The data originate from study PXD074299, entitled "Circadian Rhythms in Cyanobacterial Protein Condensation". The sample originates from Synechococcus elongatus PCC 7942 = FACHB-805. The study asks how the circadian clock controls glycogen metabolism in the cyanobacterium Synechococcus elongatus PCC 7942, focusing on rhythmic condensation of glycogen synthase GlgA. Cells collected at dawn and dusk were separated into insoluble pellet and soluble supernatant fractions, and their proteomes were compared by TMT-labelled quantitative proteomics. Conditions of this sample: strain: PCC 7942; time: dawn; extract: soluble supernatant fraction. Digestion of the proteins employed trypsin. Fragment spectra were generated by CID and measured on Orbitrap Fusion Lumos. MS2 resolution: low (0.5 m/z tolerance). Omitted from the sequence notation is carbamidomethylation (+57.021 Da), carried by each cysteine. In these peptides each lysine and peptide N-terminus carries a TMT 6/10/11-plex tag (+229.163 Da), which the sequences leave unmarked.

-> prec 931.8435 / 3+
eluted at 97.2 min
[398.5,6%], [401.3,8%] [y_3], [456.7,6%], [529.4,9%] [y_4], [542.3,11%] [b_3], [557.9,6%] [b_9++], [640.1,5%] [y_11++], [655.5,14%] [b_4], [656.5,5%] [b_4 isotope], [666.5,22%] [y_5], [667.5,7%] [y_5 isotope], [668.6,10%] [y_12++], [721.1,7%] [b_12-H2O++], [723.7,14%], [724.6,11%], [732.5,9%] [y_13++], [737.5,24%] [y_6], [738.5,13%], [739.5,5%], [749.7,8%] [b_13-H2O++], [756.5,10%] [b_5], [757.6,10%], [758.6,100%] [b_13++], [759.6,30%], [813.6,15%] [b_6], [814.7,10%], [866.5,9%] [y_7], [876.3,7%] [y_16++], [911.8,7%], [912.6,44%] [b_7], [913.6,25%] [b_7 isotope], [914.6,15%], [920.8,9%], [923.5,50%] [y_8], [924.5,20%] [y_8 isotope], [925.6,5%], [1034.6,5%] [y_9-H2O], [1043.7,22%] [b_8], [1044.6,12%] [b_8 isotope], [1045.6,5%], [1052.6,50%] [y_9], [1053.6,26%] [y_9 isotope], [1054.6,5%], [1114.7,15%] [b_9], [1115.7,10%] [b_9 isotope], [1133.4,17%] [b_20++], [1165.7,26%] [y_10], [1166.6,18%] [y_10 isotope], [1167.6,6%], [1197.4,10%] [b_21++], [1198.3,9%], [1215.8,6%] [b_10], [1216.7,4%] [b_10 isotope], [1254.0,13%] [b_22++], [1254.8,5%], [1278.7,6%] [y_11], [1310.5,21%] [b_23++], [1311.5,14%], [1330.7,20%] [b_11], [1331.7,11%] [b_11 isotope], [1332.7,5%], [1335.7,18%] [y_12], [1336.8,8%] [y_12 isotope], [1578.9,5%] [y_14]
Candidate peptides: {"VNVLTGVMATDQGLIEGEAHQLLR": "99%"}
Molecular formula: C118[13C]4H206N33[15N]O38S
Backbone bonds with an ion: 21 of 23
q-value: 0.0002
Precursor neutral mass: 2792.509 Da
Order not shown by the fragments: V1-V3